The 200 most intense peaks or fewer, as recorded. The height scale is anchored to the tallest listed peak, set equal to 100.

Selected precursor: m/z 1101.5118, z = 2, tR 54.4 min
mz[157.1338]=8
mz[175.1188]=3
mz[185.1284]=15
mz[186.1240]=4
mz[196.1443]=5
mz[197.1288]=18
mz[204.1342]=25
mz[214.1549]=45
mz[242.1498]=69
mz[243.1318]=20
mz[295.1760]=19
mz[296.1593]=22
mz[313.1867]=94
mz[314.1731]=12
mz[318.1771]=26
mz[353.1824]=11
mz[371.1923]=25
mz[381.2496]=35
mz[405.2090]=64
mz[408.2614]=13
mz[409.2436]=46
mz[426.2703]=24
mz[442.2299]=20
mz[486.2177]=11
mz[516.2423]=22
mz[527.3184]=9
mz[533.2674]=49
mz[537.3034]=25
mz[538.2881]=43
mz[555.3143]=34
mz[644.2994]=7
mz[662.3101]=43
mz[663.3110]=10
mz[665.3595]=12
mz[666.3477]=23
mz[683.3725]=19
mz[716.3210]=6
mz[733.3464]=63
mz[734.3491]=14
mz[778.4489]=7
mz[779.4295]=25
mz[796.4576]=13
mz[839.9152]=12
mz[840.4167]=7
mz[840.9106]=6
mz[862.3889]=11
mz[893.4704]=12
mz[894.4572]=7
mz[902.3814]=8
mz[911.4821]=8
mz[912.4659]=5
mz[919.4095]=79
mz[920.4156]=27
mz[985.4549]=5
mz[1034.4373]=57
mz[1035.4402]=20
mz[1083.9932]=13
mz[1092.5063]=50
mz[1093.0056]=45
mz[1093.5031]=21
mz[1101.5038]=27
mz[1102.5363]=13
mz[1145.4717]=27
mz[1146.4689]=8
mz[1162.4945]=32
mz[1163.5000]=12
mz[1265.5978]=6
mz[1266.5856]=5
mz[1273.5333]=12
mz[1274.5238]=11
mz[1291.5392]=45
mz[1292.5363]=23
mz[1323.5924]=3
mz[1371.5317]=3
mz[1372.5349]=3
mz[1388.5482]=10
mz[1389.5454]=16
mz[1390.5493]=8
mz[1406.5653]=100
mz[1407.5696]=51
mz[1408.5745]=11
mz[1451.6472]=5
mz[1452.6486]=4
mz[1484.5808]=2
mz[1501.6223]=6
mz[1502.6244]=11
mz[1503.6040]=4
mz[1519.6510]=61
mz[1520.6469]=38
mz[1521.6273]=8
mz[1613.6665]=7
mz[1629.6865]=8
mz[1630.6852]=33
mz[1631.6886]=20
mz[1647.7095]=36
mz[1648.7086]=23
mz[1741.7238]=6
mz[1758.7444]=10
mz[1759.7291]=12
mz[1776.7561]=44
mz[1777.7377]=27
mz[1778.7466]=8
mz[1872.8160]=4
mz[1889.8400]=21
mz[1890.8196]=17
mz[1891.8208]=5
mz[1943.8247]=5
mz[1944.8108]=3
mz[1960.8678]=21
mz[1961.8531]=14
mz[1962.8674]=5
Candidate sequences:
#1 QLALEQLDEQDGEAEQSNGK, confident
PTMs: none; Molecular formula: C89H144N26O39; Precursor mass error: +0.3 ppm; Share of listed intensity explained: 88%; Bonds covered: 17 of 19; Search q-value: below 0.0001; From protein: Ubiquitin carboxyl-terminal hydrolase 48 (Usp48, Q3V0C5); Taxon: Mus musculus; Stretches of unproven order: Q1-L2, G19-K20
Identified fragments:
mz,ion
157.1338,int LA-CO
185.1284,int LA
186.1240,y2-H2O
204.1342,y2
214.1549,a2
242.1498,b2
243.1318,int LE
295.1760,b3-H2O
296.1593,b3-NH3
313.1867,b3
314.1731,int ALE
318.1771,y3
353.1824,int LEQ-H2O
371.1923,int LEQ
405.2090,y4
408.2614,b4-H2O
409.2436,b4-NH3
426.2703,b4
442.2299,int ALEQ
486.2177,int EQLD
516.2423,y5-NH3
527.3184,a5
533.2674,y5
537.3034,b5-H2O
538.2881,b5-NH3
555.3143,b5
644.2994,y6-H2O
662.3101,y6
663.3110,y6 iso1
665.3595,b6-H2O
666.3477,b6-NH3
683.3725,b6
716.3210,y7-NH3
733.3464,y7
734.3491,y7 iso1
778.4489,b7-H2O
779.4295,b7-NH3
796.4576,b7
862.3889,y8
893.4704,b8-H2O
894.4572,b8-NH3
902.3814,y9-NH3
911.4821,b8
919.4095,y9
920.4156,y9 iso1
1034.4373,y10
1035.4402,y10 iso1
1092.5063,prec-H2O^2
1093.0056,prec-H2O^2 iso1
1093.5031,prec-H2O^2 iso2
1101.5038,prec^2
1145.4717,y11-NH3
1146.4689,y11-NH3 iso1
1162.4945,y11
1163.5000,y11 iso1
1265.5978,b11-H2O
1266.5856,b11-NH3
1273.5333,y12-H2O
1291.5392,y12
1292.5363,y12 iso1
1388.5482,y13-H2O
1389.5454,y13-NH3
1390.5493,y13-NH3 iso1
1406.5653,y13
1407.5696,y13 iso1
1408.5745,y13 iso2
1502.6244,y14-NH3
1519.6510,y14
1520.6469,y14 iso1
1629.6865,y15-H2O
1630.6852,y15-NH3
1631.6886,y15-NH3 iso1
1647.7095,y15
1648.7086,y15 iso1
1758.7444,y16-H2O
1776.7561,y16
1872.8160,y17-NH3
1889.8400,y17
1960.8678,y18

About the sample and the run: The sample under study is from Mus musculus. Sample conditions: material: nuclear extract; extract: GFP-trap immunoprecipitate. Digestion: trypsin. Fragment spectra were generated by HCD and measured on Q Exactive HF-X.